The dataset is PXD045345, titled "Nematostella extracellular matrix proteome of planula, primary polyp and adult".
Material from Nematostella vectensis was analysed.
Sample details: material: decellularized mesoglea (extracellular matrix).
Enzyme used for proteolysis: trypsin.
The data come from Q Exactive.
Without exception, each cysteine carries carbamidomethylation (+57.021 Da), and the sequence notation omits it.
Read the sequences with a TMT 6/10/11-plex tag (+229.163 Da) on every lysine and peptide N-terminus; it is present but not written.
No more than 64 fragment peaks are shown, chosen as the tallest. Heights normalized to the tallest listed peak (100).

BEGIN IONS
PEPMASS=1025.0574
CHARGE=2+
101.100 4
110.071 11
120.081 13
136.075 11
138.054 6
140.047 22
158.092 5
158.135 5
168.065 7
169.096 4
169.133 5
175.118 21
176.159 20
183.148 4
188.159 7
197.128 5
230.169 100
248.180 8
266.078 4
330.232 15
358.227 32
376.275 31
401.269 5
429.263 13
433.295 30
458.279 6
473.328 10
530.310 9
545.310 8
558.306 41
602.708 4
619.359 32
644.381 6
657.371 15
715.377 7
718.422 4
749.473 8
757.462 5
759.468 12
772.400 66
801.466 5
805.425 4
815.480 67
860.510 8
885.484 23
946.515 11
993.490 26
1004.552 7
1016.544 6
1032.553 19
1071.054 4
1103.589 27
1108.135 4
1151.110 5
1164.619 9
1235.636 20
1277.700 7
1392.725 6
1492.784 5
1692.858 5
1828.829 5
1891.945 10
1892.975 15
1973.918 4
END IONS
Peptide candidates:
1. QAQ(deam)VDIFAMPVGEGK 0.99
Elemental formula: C86[13C]8H151N19[15N]2O27S; Calculated mass: 2048.1018 Da; Share of listed intensity explained: 66%; Bonds covered: 13 of 14; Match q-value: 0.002; Protein match: Uncharacterized protein (NEMVEDRAFT_v1g207976, A7S7G8); Position in protein: 503-517; Neutral mass: 2048.100 Da; Residues whose order the peaks leave open: G12-E13
Peak assignments: tag ion (230.169), y_6 (815.480), b_5 (772.400), b_3 (558.306), b_1 (358.227), y_4 (619.359), y_1 (376.275), y_2 (433.295), b_8 (1103.589), b_6 (885.484), b_7 (1032.553), a_1 (330.232), b_4 (657.371), b_2 (429.263), imm(F) (120.081), y_7 (946.515), a_3 (530.310), y_9 (1164.619), y_3-NH3 (545.310), a_7 (1004.552), y_10 (1277.700), precursor-NH3 2+ (1016.544), y_11 (1392.725), a_2 (401.269), internal PV-CO (169.133), internal PV (197.128), y_5 (718.422)